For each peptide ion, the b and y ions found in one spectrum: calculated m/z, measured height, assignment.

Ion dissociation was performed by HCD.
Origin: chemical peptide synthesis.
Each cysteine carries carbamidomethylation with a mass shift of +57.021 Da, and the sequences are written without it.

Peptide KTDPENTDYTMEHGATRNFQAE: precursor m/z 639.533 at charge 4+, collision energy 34
(148.060) 10000 (y1)
(173.092) 485 (b3²⁺)
(219.098) 2990 (y2)
(230.150) 1182 (b2)
(286.140) 328 (b5²⁺)
(345.177) 4646 (b3)
(347.156) 228 (y3)
(393.685) 258 (b7²⁺)
(565.771) 2164 (y10²⁺)
(571.272) 2929 (b5)
(624.272) 311 (y16³⁺)
(630.292) 1002 (y11²⁺)
(685.315) 1741 (b6)
(695.812) 998 (y12²⁺)
(746.336) 2781 (y13²⁺)
(764.369) 623 (y6)
(779.678) 461 (b20³⁺)
(786.363) 413 (b7)
(827.868) 2257 (y14²⁺)
(865.416) 393 (y7)
(885.381) 1469 (y15²⁺)
(901.390) 1241 (b8)
(935.905) 417 (y16²⁺)
(993.475) 1548 (y9)
(1130.534) 891 (y10)

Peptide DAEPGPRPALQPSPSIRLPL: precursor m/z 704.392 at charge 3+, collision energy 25
(132.102) 3059 (y1)
(187.071) 3149 (b2)
(229.155) 2830 (y2)
(316.114) 2100 (b3)
(398.258) 2319 (y7²⁺)
(490.300) 5444 (y9²⁺)
(502.762) 795 (b10²⁺)
(566.791) 3083 (b11²⁺)
(615.317) 792 (b12²⁺)
(795.509) 3750 (y7)
(898.531) 10000 (y17²⁺)
(942.010) 1438 (b18²⁺)
(979.594) 4949 (y9)
(1004.516) 1893 (b10)
(1132.575) 3472 (b11)

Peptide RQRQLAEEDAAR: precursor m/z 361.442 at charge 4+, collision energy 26
(175.119) 2878 (y1)
(216.614) 576 (y4²⁺)
(246.156) 5103 (y2)
(285.167) 2581 (b2)
(317.193) 4822 (y3)
(341.709) 3059 (b5²⁺)
(377.228) 5337 (b6²⁺)
(432.220) 4651 (y4)
(441.749) 10000 (b7²⁺)
(506.270) 6074 (b8²⁺)
(561.263) 1052 (y5)
(563.784) 5767 (b9²⁺)

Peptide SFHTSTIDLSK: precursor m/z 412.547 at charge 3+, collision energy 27
(147.113) 1409 (y1)
(174.118) 59 (y3²⁺)
(231.632) 264 (y4²⁺)
(234.145) 4104 (y2)
(235.108) 124 (b2)
(280.627) 61 (b5²⁺)
(288.174) 323 (y5²⁺)
(331.151) 114 (b6²⁺)
(338.697) 53 (y6²⁺)
(347.229) 2683 (y3)
(372.167) 1170 (b3)
(462.256) 10000 (y4)
(473.214) 1307 (b4)
(501.267) 249 (y9²⁺)
(560.246) 538 (b5)
(574.801) 237 (y10²⁺)
(575.340) 2235 (y5)
(661.294) 2289 (b6)
(676.388) 394 (y6)
(763.420) 124 (y7)
(774.378) 52 (b7)
(864.467) 269 (y8)
(889.405) 277 (b8)

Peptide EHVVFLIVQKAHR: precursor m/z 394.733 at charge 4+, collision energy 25
(156.593) 66 (y2²⁺)
(175.119) 1365 (y1)
(233.126) 163 (b4²⁺)
(246.817) 277 (y6³⁺)
(256.159) 311 (y4²⁺)
(267.109) 1536 (b2)
(284.512) 728 (y7³⁺)
(306.661) 89 (b5²⁺)
(312.178) 1451 (y2)
(320.188) 1720 (y5²⁺)
(322.207) 188 (y8³⁺)
(363.203) 87 (b6²⁺)
(366.177) 3250 (b3)
(369.722) 10000 (y6²⁺)
(371.229) 134 (y9³⁺)
(383.215) 2107 (y3)
(426.264) 9839 (y7²⁺)
(465.246) 3762 (b4)
(482.806) 3076 (y8²⁺)
(511.310) 3647 (y4)
(533.308) 374 (b9²⁺)
(556.340) 731 (y9²⁺)
(612.314) 5220 (b5)
(639.369) 2693 (y5)
(725.398) 2720 (b6)
(738.437) 1042 (y6)
(838.482) 191 (b7)
(851.521) 143 (y7)

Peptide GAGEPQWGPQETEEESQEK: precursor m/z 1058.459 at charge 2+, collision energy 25
(186.087) 175 (b3)
(276.155) 128 (y2)
(315.130) 264 (b4)
(412.183) 384 (b5)
(491.246) 525 (y4)
(540.241) 770 (b6)
(620.289) 285 (y5)
(726.321) 1919 (b7)
(749.331) 218 (y6)
(783.342) 873 (b8)
(788.842) 307 (y13²⁺)
(878.374) 337 (y7)
(901.397) 10000 (y15²⁺)
(965.919) 330 (y16²⁺)
(979.421) 515 (y8)
(994.429) 674 (y17²⁺)
(1333.575) 1611 (y11)
(1390.597) 3467 (y12)
(1576.676) 1238 (y13)

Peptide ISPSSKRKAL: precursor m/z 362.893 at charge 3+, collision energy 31
(201.123) 1516 (b2)
(351.735) 967 (y6²⁺)
(378.722) 682 (b7²⁺)
(395.251) 1898 (y7²⁺)
(443.777) 6807 (y8²⁺)
(487.293) 2686 (y9²⁺)
(615.430) 1688 (y5)
(702.462) 4177 (y6)
(789.494) 10000 (y7)

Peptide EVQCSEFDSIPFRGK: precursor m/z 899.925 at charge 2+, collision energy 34
(147.113) 229 (y1)
(204.134) 216 (y2)
(229.118) 519 (b2)
(357.177) 905 (b3)
(360.235) 427 (y3)
(507.304) 348 (y4)
(517.208) 213 (b4)
(604.357) 10000 (y5)
(717.441) 789 (y6)
(721.840) 171 (y12²⁺)
(733.282) 177 (b6)
(785.870) 180 (y13²⁺)
(804.473) 4690 (y7)
(919.500) 2052 (y8)
(1066.568) 2598 (y9)
(1195.611) 1144 (y10)
(1282.643) 2593 (y11)
(1442.673) 2223 (y12)
(1570.732) 485 (y13)

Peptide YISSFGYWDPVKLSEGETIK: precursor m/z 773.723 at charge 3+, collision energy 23
(147.113) 50 (y1)
(260.197) 14 (y2)
(277.155) 2202 (b2)
(361.245) 22 (y3)
(364.187) 357 (b3)
(451.219) 84 (b4)
(502.785) 64 (y9²⁺)
(547.309) 76 (y5)
(598.287) 142 (b5)
(600.845) 456 (y11²⁺)
(655.309) 32 (b6)
(658.359) 164 (y12²⁺)
(676.351) 32 (y6)
(751.398) 330 (y13²⁺)
(763.383) 138 (y7)
(818.372) 25 (b7)
(832.930) 281 (y14²⁺)
(861.441) 2043 (y15²⁺)
(876.467) 112 (y8)
(934.975) 1107 (y16²⁺)
(978.491) 1085 (y17²⁺)
(1022.007) 10000 (y18²⁺)
(1078.549) 325 (y19²⁺)
(1119.478) 65 (b9)
(1200.683) 154 (y11)